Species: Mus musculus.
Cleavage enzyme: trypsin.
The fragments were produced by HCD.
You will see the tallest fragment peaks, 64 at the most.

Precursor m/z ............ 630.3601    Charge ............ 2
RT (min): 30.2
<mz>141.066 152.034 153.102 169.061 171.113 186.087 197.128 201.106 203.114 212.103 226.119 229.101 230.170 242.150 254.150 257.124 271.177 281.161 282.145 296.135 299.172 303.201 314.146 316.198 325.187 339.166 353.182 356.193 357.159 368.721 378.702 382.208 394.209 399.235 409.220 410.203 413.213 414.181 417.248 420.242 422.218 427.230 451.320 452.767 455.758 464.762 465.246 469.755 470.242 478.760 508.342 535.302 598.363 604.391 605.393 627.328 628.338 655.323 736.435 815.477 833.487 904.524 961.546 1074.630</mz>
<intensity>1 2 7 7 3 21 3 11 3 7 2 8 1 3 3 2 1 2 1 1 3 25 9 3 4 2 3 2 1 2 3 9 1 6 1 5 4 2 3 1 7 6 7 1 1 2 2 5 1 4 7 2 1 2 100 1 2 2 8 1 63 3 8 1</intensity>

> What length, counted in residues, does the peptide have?
Peptide length = 10 residues.

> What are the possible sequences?
GQIGAPMPGK(tmtpro)
Confidence in the match: high, 99%

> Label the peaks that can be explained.
y1	451.320
y2	508.342
y3	605.393
y4	736.435
y5	833.487
y5 2+	417.248
y6	904.524
y6 2+	452.767
y7	961.546
y8	1074.630
b2	186.087
b3	299.172
b4	356.193
b5	427.230
b7	655.323
b2-NH3	169.061
b3-H2O	281.161
b3-NH3	282.145
b4-NH3	339.166
b5-H2O	409.220
b5-NH3	410.203
a3	271.177
a5	399.235
a7	627.328
int. IG	171.113
int. PM-CO	201.106
int. GAP	226.119
int. PM	229.101
int. QI	242.150
int. GAPM	357.159

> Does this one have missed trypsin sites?
None.

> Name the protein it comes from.
Pyruvate carboxylase, mitochondrial (Pc, Q05920), residues 1110 to 1119; it is shared, with other genes numbering 1.